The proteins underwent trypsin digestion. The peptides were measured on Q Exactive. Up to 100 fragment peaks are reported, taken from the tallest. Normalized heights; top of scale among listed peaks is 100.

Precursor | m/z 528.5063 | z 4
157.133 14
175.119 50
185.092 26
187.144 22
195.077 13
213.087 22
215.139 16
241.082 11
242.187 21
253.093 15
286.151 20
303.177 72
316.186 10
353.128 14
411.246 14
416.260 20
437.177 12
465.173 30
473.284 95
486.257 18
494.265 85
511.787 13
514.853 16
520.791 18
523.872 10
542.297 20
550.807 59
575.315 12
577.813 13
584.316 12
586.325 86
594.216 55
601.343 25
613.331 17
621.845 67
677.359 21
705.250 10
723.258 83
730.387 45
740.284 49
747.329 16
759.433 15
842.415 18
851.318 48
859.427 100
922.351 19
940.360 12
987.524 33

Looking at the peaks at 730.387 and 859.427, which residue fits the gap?
The distance between the peaks is 129.040, which fits the residue mass of glutamate (E), 129.043.

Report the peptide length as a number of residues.
18 residues long.

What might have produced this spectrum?
ETDHEEQAALKEEQGIQR, almost certain, 99%

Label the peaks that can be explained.
y1 175.119 | y2 303.177 | y3 416.260 | y4 473.284 | y5 601.343 | y6 730.387 | y7 859.427 | y8 987.524 | y8++ 494.265 | y9++ 550.807 | y10++ 586.325 | y11++ 621.845 | b8 940.360 | y2-NH3 286.151 | y5-NH3 584.316 | y9-NH3++ 542.297 | y10-NH3++ 577.813 | y11-NH3++ 613.331 | y12-NH3++ 677.359 | b2-H2O 213.087 | b4-H2O 465.173 | b5-H2O 594.216 | b6-H2O 723.258 | b7-H2O 851.318 | b8-H2O 922.351 | b13-NH3++ 747.329 | LK internal 242.187 | DH internal 253.093

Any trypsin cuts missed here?
It contains 1, located after K11.